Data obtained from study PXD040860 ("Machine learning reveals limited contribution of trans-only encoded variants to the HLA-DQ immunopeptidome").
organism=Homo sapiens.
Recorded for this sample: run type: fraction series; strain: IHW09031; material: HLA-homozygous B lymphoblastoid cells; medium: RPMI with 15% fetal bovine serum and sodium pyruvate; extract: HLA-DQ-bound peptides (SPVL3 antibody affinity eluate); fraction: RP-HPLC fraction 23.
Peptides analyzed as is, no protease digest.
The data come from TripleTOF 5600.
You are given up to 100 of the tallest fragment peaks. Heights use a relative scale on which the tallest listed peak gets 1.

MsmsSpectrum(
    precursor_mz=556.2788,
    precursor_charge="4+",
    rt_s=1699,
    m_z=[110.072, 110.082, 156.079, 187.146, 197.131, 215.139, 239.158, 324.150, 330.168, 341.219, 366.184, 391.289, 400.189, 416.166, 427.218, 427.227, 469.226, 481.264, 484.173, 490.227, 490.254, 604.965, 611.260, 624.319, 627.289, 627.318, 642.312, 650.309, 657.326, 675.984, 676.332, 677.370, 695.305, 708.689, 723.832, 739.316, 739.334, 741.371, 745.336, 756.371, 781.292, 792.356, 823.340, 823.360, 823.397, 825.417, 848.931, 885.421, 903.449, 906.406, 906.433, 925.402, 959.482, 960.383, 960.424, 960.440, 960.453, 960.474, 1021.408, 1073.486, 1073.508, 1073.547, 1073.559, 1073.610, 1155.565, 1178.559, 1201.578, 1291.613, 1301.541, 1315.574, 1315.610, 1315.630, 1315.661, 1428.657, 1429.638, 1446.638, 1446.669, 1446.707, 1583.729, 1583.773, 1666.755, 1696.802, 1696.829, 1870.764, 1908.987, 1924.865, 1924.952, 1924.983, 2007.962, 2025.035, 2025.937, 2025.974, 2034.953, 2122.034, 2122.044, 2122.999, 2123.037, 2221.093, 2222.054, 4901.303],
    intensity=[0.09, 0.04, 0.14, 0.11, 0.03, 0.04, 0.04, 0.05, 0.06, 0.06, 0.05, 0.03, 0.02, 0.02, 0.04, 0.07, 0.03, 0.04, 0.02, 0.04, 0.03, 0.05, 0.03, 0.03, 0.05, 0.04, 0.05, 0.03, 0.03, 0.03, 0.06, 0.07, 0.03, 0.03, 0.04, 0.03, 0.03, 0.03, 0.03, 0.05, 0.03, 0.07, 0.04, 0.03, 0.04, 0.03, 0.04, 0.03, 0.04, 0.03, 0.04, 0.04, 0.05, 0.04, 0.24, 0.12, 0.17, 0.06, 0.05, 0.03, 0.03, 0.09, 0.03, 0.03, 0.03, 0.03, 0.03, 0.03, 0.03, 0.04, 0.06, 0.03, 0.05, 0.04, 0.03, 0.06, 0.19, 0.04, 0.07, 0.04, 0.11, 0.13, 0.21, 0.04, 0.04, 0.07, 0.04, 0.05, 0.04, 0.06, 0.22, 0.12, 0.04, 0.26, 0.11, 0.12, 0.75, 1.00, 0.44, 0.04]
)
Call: VPTIDIHMNQIGFEREWH
Probability: 0.99
PTMs: none; Precursor error: +5.5 ppm; Backbone bonds with an ion: 13 of 17; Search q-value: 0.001; Protein match: Procollagen-lysine,2-oxoglutarate 5-dioxygenase 1 (PLOD1, Q02809); Protein positions: 596-613; Organism: Homo sapiens; Measured neutral mass: 2221.086 Da; Order not shown by the fragments: G12-E14, R15-W17
Peak identities: imm. H 110.072; y1+ 156.079; b2+ 197.131; y4+ 627.289; y15+++ 642.312; y16+++ 675.984; y11++ 723.832; y5-NH3+ 739.316; precursor+++ 741.371; y12++ 792.356; y14++ 906.406; y7+ 960.440; y8+ 1073.508; y9+ 1201.578; y10+ 1315.610; y11-H2O+ 1428.657; y11-NH3+ 1429.638; y11+ 1446.669; y12+ 1583.729; y13+ 1696.802; y16-H2O+ 2007.962; y16+ 2025.974; y17+ 2122.999